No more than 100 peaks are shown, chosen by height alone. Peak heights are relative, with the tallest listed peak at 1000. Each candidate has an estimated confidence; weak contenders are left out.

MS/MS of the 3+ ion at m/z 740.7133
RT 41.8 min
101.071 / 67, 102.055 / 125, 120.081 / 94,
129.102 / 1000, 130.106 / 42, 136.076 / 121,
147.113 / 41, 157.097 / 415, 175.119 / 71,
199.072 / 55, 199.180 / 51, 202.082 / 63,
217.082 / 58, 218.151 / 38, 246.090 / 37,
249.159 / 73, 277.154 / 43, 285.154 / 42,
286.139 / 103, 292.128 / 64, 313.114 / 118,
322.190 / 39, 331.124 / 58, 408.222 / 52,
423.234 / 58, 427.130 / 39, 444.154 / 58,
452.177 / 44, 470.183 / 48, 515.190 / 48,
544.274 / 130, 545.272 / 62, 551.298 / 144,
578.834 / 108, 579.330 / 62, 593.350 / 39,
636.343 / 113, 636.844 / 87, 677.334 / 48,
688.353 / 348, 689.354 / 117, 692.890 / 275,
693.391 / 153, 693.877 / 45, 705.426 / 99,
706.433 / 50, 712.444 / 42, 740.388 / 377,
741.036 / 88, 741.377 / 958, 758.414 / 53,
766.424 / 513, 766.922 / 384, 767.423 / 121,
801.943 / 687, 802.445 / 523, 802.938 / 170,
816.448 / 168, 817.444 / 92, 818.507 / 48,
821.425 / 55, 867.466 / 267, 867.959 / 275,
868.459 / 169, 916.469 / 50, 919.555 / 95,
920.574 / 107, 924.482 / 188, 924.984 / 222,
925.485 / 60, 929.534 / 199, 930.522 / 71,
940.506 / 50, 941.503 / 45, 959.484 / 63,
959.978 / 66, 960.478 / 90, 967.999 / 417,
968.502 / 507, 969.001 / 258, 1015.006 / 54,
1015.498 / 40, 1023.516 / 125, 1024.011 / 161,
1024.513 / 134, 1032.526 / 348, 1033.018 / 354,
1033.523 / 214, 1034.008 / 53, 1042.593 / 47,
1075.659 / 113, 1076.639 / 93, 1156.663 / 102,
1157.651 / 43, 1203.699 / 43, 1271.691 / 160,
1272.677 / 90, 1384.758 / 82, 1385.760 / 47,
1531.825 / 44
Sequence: GVESNMAFLDNILKHQTFR [confident, 99%]
Matched intensity: 66%
Cleavages seen: 16 of 18
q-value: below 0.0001
From protein: Pyruvate carboxylase (Celly_0558, F0RAK0)
Protein positions: 423-441
Organism: Cellulophaga lytica
Neutral mass: 2219.118 Da
Annotation: 129.102 a2, 801.943 y13++, 802.445 y13++ iso1, 766.424 y12++, 968.502 y16++ iso1, 967.999 y16++, 157.097 b2, 766.922 y12++ iso1, 1032.526 y17++, 688.353 y5, 692.890 y11++, 867.466 y14++, 969.001 y16++ iso2, 924.984 y15++ iso1, 929.534 y7, 924.482 y15++, 816.448 y6, 1024.011 b18++ iso1, 1271.691 y10, 693.391 y11++ iso1, 551.298 y4, 1024.513 b18++ iso2, 1023.516 b18++, 102.055 immonium E, 767.423 y12++ iso2, 313.114 int. ESN-H2O, 689.354 y5 iso1, 636.343 y10++, 578.834 y9++, 286.139 b3, 1156.663 y9, 120.081 immonium F, 960.478 y16-NH3++ iso2, 636.844 y10++ iso1, 1384.758 y11, 175.119 y1, 101.071 immonium Q, 959.978 y16-NH3++ iso1, 202.082 int. SN, 959.484 y16-NH3++, 579.330 y9++ iso1, 925.485 y15++ iso2, 331.124 int. ESN, 217.082 int. ES, 423.234 y3, 199.072 int. ES-H2O, 1015.006 b18-NH3++, 470.183 b5-NH3, 1385.760 y11 iso1, 1531.825 y12, 130.106 a2 iso1, 322.190 y2, 246.090 int. NM

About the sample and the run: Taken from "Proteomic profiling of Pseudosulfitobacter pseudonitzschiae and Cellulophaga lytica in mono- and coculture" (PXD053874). The study's record names Cellulophaga lytica and Pseudosulfitobacter pseudonitzschiae. Sample conditions: material: cells from agar colonies; medium: RMAR agar (1.2% agar). Digestion protease: trypsin. Acquired on Orbitrap Exploris 480 with HCD.